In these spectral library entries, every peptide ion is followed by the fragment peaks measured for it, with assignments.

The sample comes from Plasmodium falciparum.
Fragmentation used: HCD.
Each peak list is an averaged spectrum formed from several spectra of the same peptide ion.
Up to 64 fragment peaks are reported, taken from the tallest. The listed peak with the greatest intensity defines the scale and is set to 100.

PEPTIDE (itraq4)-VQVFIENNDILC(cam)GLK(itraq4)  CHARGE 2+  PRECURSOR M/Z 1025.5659
```text
> 110.071  20%
> 129.102  11%
> 133.043  4% <immonium C(cam)>
> 136.076  29%
> 143.102  4%
> 145.108  53% <intact tag>
> 158.092  4%
> 159.092  5%
> 167.081  3%
> 171.077  4%
> 171.113  3% <internal GL>
> 175.119  11%
> 183.113  5%
> 183.149  5%
> 185.092  5%
> 197.128  4%
> 198.087  7%
> 200.139  7% <internal QV-CO>
> 201.123  6% <internal DI-CO>
> 212.103  8%
> 216.098  8% <internal EN-CO>
> 216.181  14% <a1>
> 226.118  8%
> 228.134  13% <internal QV>
> 228.182  11%
> 229.093  5% <internal NN>
> 229.118  4% <internal DI>
> 230.077  5% <internal ND>
> 235.108  3%
> 243.134  4% <internal IE>
> 244.093  6% <internal EN>
> 244.129  4%
> 244.177  24% <b1>
> 246.193  3%
> 258.194  5%
> 262.119  23%
> 283.141  3%
> 284.124  10%
> 286.139  5%
> 289.210  5%
> 291.215  100% <y1>
> 326.172  3%
> 331.143  4% <internal LC(cam)G>
> 344.120  5% <internal NND>
> 344.242  7% <a2>
> 372.237  92% <b2>
> 388.267  46%
> 402.246  4%
> 404.299  21% <y2>
> 438.282  2%
> 443.311  20% <a3>
> 455.152  6%
> 461.321  42% <y3>
> 471.305  99% <b3>
> 473.164  5% <internal ENND>
> 568.239  3%
> 590.379  18% <a4>
> 618.374  56% <b4>
> 621.352  54% <y4>
> 731.459  16% <b5>
> 734.436  40% <y5>
> 774.389  3%
> 847.520  24% <y6>
> 860.498  11% <b6>
```
Chance of being right: 0.99

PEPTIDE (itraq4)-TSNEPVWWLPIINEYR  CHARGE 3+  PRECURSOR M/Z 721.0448
```text
> 110.071  9%
> 129.102  6%
> 130.065  21%
> 132.081  11%
> 136.076  15% <immonium Y>
> 145.109  6% <intact tag>
> 158.093  3% <y1-NH3>
> 159.092  100% <immonium W>
> 163.087  12%
> 169.134  3% <internal PV-CO>
> 170.060  3%
> 175.119  10% <y1>
> 183.150  22% <internal LP-CO>
> 187.087  7%
> 191.082  22%
> 197.129  3% <internal PV>
> 201.124  3%
> 211.145  18% <internal LP>
> 212.103  4%
> 214.098  3%
> 228.135  4% <internal IN>
> 228.182  3%
> 243.134  3%
> 244.093  6% <internal NE>
> 246.157  3% <b1>
> 272.176  3%
> 291.215  26%
> 304.166  22%
> 321.156  4% <y2-NH3>
> 324.229  4% <internal LPI>
> 337.168  3%
> 338.183  15% <y2>
> 345.172  4% <internal WW-CO>
> 356.140  3%
> 357.177  4% <internal INE>
> 373.167  4% <internal WW>
> 375.204  10%
> 378.248  14%
> 388.269  4%
> 438.275  4% <internal PIIN>
> 447.233  9% <b3>
> 452.749  5% <y7²⁺>
> 467.226  5% <y3>
> 479.742  4%
> 548.281  6% <a4>
> 564.242  3% <y4-NH3>
> 567.315  3% <internal PIINE>
> 576.276  49% <b4>
> 581.269  7% <y4>
> 673.329  15% <b5>
> 694.353  17% <y5>
> 744.403  7% <a6>
> 772.397  45% <b6>
> 807.436  7% <y6>
> 887.465  4% <y7-NH3>
> 904.490  73% <y7>
> 914.487  5%
> 930.482  9% <a7>
> 958.477  16% <b7>
> 971.508  3%
> 1015.498  3%
> 1017.576  8% <y8>
> 1144.557  3% <b8>
> 1203.653  4% <y9>
```
Chance of being right: 0.99

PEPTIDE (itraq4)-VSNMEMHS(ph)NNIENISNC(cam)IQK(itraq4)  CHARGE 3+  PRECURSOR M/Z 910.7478
```text
> 110.072  58% <immonium H>
> 127.088  43%
> 129.103  10%
> 133.044  8% <immonium C(cam)>
> 136.077  31%
> 145.109  58% <intact tag>
> 158.057  9%
> 172.073  10%
> 175.120  9%
> 184.073  9% <internal SN-H2O>
> 198.089  8%
> 200.141  13% <internal NI-CO>
> 202.084  11% <internal SN>
> 212.068  9%
> 212.104  11%
> 215.115  14%
> 216.184  14% <a1>
> 226.084  7% <internal EN-H2O>
> 228.136  12% <internal NI>
> 228.184  16%
> 229.094  14% <internal NN>
> 230.079  8%
> 244.094  10% <internal EN>
> 244.179  16% <b1>
> 269.108  9% <internal MH>
> 291.217  100% <y1>
> 362.116  11% <internal SNC(cam)>
> 401.267  17% <y2-H2O>
> 402.249  37% <y2-NH3>
> 404.302  7%
> 405.261  7%
> 419.277  34% <y2>
> 445.256  26% <b3>
> 487.225  8% <b7²⁺>
> 521.736  13% <b8-H3PO4²⁺>
> 532.362  21% <y3>
> 548.303  9% <a4>
> 576.298  19% <b4>
> 578.758  20% <b9-H3PO4²⁺>
> 613.269  10%
> 621.782  16%
> 627.268  11%
> 635.780  45% <b10-H3PO4²⁺>
> 644.786  7%
> 669.813  11%
> 678.323  17%
> 681.349  13%
> 684.767  18% <b10²⁺>
> 692.322  12% <b11-H3PO4²⁺>
> 692.394  22% <y4>
> 705.342  57% <b5>
> 756.843  11% <b12-H3PO4²⁺>
> 805.354  9%
> 806.437  19% <y5>
> 813.867  12% <b13-H3PO4²⁺>
> 814.365  14% <b13-H3PO4²⁺ iso1>
> 836.382  24% <b6>
> 876.446  8% <y6-NH3>
> 893.470  55% <y6>
> 943.483  7%
> 973.441  7% <b7>
> 1006.559  12% <y7>
> 1120.600  15% <y8>
> 1249.643  11% <y9>
```
Chance of being right: 0.99

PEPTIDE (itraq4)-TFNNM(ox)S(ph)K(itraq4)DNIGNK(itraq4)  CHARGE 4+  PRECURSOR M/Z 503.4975
```text
> 172.070  3% <internal GN>
> 223.128  4% <y3-NH3²⁺>
> 228.181  4%
> 231.643  4% <y3²⁺>
> 291.213  18% <y1>
> 311.156  4%
> 384.675  3%
> 388.232  6% <y2-NH3>
> 404.297  10%
> 405.256  29% <y2>
> 406.254  4% <y2 iso1>
> 414.518  4%
> 426.200  6%
> 431.871  3%
> 432.209  4%
> 435.847  5%
> 441.205  8%
> 444.266  3% <y3-H2O>
> 446.882  9%
> 452.205  3%
> 458.206  4%
> 458.555  3%
> 458.862  5%
> 460.272  3%
> 461.282  4%
> 462.278  100% <y3>
> 463.572  4%
> 463.893  9%
> 464.530  4%
> 468.184  3%
> 469.570  10%
> 472.263  5%
> 473.864  3%
> 474.747  4%
> 474.997  5%
> 479.235  4%
> 484.576  6%
> 484.908  7%
> 495.902  3%
> 496.553  5%
> 496.882  4%
> 507.267  9% <b3>
> 511.564  4%
> 517.233  12%
> 530.564  3%
> 565.343  4%
> 573.328  6% <y8-H3PO4²⁺>
> 573.821  4% <y8-H3PO4²⁺ iso1>
> 575.370  3%
> 604.273  4% <b7²⁺>
> 612.794  6% <b8-H3PO4²⁺>
> 621.311  11% <b4>
> 637.812  5%
> 660.786  5%
> 661.303  13%
> 661.794  10% <b8²⁺>
> 669.818  29% <b9-H3PO4²⁺>
> 686.801  4%
> 710.294  9% <b9-NH3²⁺>
> 718.292  4%
> 718.805  41% <b9²⁺>
> 726.356  4% <b10-H3PO4²⁺>
> 1156.521  3%
> 1413.960  3%
```
Chance of being right: 0.99